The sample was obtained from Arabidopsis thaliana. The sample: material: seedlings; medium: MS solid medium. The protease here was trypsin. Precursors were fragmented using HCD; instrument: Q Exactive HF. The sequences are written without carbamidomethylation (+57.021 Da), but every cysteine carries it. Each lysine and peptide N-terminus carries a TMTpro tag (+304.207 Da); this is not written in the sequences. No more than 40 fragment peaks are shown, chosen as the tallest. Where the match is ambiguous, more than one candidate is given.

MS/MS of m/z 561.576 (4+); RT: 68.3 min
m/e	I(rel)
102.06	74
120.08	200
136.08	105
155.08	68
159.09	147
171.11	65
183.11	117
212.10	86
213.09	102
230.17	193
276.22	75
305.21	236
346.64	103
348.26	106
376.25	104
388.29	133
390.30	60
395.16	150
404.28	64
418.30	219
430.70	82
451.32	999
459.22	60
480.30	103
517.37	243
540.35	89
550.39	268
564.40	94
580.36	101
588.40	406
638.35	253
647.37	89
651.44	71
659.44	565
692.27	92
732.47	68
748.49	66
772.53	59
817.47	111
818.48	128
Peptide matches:
#1 LVAAIDGQPDPGGPTVK, probability 99%
Modifications: only the fixed ones
Theoretical neutral mass: 2242.2818 Da
Explained intensity: 57%
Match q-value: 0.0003
Source protein: UPF0603 protein At1g54780, chloroplastic (At1g54780, Q9ZVL6)
Protein positions: 222-238
Taxon: Arabidopsis thaliana
Residues the ladder does not order: D6-D10, P11-G13
Labelled peaks: 155.08 = int. PG, 171.11 = int. VA, 212.10 = int. PGG, 213.09 = int. PD, 305.21 = intact tag, 390.30 = a1, 418.30 = b1, 451.32 = y1, 480.30 = y7^2, 517.37 = b2, 550.39 = y2, 588.40 = b3, 651.44 = y3, 659.44 = b4, 748.49 = y4, 772.53 = b5